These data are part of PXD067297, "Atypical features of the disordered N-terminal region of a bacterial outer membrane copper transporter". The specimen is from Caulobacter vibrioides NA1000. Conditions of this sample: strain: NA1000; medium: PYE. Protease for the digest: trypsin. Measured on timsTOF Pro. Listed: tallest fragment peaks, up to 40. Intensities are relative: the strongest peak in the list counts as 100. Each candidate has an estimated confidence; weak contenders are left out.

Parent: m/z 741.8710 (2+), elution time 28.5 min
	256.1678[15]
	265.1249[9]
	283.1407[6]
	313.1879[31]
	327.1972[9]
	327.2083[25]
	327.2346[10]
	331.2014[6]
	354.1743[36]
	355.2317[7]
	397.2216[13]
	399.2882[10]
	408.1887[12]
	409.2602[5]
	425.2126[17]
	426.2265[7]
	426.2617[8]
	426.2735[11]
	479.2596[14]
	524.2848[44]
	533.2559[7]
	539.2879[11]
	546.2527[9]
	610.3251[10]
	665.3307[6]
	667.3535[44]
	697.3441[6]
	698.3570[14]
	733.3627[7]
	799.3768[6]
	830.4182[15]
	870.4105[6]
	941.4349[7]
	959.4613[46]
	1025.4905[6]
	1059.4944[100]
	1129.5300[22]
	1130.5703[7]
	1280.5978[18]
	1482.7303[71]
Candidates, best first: {"GPQAAVEYGAAHGALA": "confident, 99%"}
Formula: C65H99N19O21 | Monoisotopic mass: 1481.7263 Da | Mass error: +0.8 ppm | Cleavages seen: 11 of 15 | Protein match: 2-dehydro-3-deoxygluconokinase (CCNA_01563, A0A0H3C7R2) | Position in protein: 325-340 | Termini: one end was not made by the enzyme | Order not shown by the fragments: G1-Q3, A11-H12, G13-A14
Marked peaks: {"256.1678": "y3-18", "265.1249": "b3-18", "283.1407": "b3", "313.1879": "y4-18", "331.2014": "y4", "354.1743": "b4", "397.2216": "a5", "408.1887": "b5-17", "425.2126": "b5", "524.2848": "b6", "539.2879": "y6", "610.3251": "y7", "667.3535": "y8", "697.3441": "b15^2+", "733.3627": "precursor-17^2+", "799.3768": "b8-17", "830.4182": "y9", "941.4349": "y10-18", "959.4613": "y10", "1280.5978": "b14", "1482.7303": "precursor"}